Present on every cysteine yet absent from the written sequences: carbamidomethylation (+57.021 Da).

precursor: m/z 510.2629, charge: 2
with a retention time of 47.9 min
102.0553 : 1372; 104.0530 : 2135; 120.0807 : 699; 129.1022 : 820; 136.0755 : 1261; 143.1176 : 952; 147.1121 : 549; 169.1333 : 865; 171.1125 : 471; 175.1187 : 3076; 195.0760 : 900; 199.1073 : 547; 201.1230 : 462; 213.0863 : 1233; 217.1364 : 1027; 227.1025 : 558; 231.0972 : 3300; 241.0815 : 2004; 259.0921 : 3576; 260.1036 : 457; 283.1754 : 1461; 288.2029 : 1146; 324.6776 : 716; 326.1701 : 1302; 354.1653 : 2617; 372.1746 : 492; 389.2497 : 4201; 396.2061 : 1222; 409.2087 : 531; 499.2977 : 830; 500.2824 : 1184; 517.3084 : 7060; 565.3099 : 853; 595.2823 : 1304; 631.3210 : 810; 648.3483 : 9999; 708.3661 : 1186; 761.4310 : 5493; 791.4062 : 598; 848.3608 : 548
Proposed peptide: EEIMQTIR
Probability correct: 0.99
Molecular formula: C42H74N12O15S
Precursor error: -0.5 ppm
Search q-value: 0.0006
Measured neutral mass: 1018.511 Da
Order taken from the database: none
Peak labels: {"y1": 175.1187, "y2": 288.2029, "y3": 389.2497, "y4": 517.3084, "y5": 648.3483, "y5++": 324.6776, "y6": 761.4310, "b2": 259.0921, "b3": 372.1746, "y4-H2O": 499.2977, "y4-NH3": 500.2824, "y5-NH3": 631.3210, "b2-H2O": 241.0815, "b3-H2O": 354.1653, "a1": 102.0553, "a2": 231.0972, "int. MQ": 260.1036, "imm(M)": 104.0530}

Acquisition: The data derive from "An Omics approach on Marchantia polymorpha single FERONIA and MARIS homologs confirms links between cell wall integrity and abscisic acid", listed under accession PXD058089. The sample under study is from Marchantia polymorpha. The study compares Marchantia polymorpha knock-down mutants of the FERONIA homolog (Mpfer-1) and the MARIS homolog (Mpmri-1) with wild-type Tak-1 and Tak-2 by transcriptomics and proteomics. It asks how these cell wall integrity components regulate defense and abscisic acid responses. Sample details: run type: fraction series; material: thallus with rhizoids; pooled conditions: Tak-1, Tak-2, Mpfer-1, Mpmri-1; extract: strong cation exchange fractionation; fraction: SCX fraction 6. The protein sample was treated with trypsin for digestion. MS/MS on Q Exactive Plus, fragmentation by HCD.